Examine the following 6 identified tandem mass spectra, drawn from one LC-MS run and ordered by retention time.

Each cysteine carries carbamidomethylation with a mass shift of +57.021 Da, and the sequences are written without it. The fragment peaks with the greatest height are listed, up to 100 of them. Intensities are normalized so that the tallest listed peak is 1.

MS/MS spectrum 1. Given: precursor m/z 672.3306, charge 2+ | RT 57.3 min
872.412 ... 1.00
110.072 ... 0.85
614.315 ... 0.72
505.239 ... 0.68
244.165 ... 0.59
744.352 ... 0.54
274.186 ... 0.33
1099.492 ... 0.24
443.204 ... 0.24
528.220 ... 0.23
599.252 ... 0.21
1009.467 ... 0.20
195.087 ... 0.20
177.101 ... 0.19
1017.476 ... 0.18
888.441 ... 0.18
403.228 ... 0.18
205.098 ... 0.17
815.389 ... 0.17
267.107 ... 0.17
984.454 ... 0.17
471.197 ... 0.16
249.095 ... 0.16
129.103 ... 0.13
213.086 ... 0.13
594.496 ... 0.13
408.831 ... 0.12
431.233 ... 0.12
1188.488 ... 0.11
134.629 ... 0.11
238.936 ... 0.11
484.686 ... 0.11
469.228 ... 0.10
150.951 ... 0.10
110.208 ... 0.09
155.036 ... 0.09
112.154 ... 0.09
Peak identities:
y2 +PK: 244.165
y7: 888.441
y8 +E: 1017.476
y10++ +PL: 614.315
b2 +DP: 213.086
b9: 1099.492
y1-H2O: 129.103
PLEE internal: 469.228
Top hit: DPLEETREEPK isolated at M+1
Match probability: 99%
Also possible: none
Modified residues: none
Precursor neutral mass: 1342.647 Da (M+1 peak)
Stretches of unproven order: E5-E9, P10-K11

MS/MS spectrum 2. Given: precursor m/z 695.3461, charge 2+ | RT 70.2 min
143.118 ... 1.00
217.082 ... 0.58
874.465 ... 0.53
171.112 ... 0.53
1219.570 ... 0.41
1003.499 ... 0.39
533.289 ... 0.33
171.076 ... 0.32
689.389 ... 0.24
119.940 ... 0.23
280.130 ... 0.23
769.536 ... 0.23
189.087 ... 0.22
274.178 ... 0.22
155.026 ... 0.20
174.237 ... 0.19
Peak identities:
y5: 533.289
y7 +GV: 689.389
y9 +GQ: 874.465
y10 +E: 1003.499
y12 +SE: 1219.570
b2 +AV: 171.112
a2: 143.118
SE-CO internal: 189.087
SE internal: 217.082
Top hit: AVSEEGQGVSIADK
Match probability: 90%
Also possible: none
Modified residues: none
Precursor neutral mass: 1388.678 Da
Stretches of unproven order: A1-V2, S3-E4, G6-Q7, G8-V9, S10-K14

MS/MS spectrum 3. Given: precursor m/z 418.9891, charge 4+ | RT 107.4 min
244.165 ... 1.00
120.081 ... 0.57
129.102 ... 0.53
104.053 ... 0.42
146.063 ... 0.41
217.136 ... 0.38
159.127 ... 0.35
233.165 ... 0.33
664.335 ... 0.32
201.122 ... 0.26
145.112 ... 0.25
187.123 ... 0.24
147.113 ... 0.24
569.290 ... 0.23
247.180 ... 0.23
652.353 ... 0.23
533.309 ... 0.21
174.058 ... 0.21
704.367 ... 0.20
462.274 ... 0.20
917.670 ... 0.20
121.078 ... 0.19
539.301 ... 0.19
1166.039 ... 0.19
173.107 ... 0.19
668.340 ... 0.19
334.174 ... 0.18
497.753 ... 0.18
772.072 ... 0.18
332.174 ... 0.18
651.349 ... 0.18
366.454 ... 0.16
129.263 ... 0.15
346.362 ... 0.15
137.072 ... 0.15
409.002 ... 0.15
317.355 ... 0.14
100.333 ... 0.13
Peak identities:
y1 +K: 147.113
y2 +P: 244.165
b4: 462.274
b5 +A: 533.309
y1-H2O: 129.102
Top hit: KYGIAVDLPEKVDPK isolated at M+1
Match probability: 85%
Also possible: none of these (15%)
Modified residues: none
Precursor neutral mass: 1671.927 Da (M+1 peak)
Stretches of unproven order: K1-I4, V6-D13

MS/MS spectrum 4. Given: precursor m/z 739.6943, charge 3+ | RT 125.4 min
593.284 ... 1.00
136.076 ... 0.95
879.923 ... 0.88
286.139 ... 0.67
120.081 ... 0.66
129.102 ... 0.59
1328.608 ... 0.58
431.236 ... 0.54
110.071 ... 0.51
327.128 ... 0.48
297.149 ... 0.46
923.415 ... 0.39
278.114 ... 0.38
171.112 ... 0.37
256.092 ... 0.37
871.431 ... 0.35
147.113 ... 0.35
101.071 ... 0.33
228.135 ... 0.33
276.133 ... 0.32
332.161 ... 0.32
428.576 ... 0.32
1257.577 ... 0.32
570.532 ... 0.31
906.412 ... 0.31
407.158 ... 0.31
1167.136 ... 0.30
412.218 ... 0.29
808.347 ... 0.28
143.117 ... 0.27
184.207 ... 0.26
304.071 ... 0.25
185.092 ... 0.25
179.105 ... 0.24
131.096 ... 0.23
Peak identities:
y1 +K: 147.113
y3 +FH: 431.236
y11: 1257.577
y12 +A: 1328.608
y16++: 879.923
b2 +LG: 171.112
b3 +D: 286.139
y1-H2O: 129.102
a2: 143.117
PSF internal: 332.161
H immonium: 110.071
F immonium: 120.081
Top hit: LGDTAPSFVADSTHGTIDFHK isolated at M+1
Match probability: 90%
Also possible: none
Modified residues: none
Precursor neutral mass: 2216.061 Da (M+1 peak)
Stretches of unproven order: L1-G2, T4-A5, P6-V9, D11-D18, F19-H20

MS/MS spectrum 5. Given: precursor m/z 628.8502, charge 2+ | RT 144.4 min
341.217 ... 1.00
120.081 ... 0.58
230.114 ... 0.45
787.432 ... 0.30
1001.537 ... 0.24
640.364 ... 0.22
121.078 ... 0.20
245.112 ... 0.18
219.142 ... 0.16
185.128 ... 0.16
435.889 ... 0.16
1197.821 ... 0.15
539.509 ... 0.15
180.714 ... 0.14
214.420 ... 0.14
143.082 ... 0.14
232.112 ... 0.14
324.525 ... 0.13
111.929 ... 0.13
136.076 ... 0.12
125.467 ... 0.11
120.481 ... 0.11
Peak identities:
y3 +PPK: 341.217
y6 +AVE: 640.364
b2 +AA: 143.082
b8: 787.432
AL internal: 185.128
F immonium: 120.081
Top hit: AALDVFAVEPPK
Match probability: 90%
Also possible: none
Modified residues: none
Precursor neutral mass: 1255.686 Da
Stretches of unproven order: L3-F6, A7-V8, P10-K12

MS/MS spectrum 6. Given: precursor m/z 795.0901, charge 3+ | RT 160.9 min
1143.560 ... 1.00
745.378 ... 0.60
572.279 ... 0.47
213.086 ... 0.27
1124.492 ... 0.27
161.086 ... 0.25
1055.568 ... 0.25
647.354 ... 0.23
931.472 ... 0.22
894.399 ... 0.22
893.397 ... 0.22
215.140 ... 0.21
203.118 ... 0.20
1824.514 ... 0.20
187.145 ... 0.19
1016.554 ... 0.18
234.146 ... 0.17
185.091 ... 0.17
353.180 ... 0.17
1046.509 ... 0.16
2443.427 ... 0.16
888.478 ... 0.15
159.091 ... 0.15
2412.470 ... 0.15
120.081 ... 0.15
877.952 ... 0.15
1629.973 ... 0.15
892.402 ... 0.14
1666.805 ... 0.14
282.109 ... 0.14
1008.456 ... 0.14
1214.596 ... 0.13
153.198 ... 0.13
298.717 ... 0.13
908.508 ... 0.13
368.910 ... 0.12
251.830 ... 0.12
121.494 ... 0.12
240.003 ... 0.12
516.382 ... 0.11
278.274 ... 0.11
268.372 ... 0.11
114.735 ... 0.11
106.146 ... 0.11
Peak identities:
y2 +SK: 234.146
y7: 745.378
y9 +SV: 931.472
y10 +D: 1046.509
y11 +P: 1143.560
y11++: 572.279
y12 +A: 1214.596
b10: 1055.568
b9-H2O: 908.508
Top hit: LSNLLGQTVELAPDSVGPEVESK isolated at M+1
Match probability: 90%
Also possible: none
Modified residues: none
Precursor neutral mass: 2382.248 Da (M+1 peak)
Stretches of unproven order: L1-E10, S15-V16, G17-E21, S22-K23

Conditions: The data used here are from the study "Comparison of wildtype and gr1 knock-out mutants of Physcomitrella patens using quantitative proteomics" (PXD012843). Sampled organism(s): Physcomitrium patens. The study asks how loss of the plastid/mitochondrial glutathione reductase GR1 affects the moss proteome and redox balance. Wild-type background (redox sensor line) and gr1 knockout protonema were metabolically labelled with 15N and mixed, under low light or after 1 h of high light, with one label swap per light condition. Conditions of this sample: material: protonema; treatment: high light; time: 1 h; mixed genotypes: wild type background (plastid roGFP2 sensor line) and gr1 knockout. The proteins had been digested by trypsin. Setup: Q Exactive, HCD.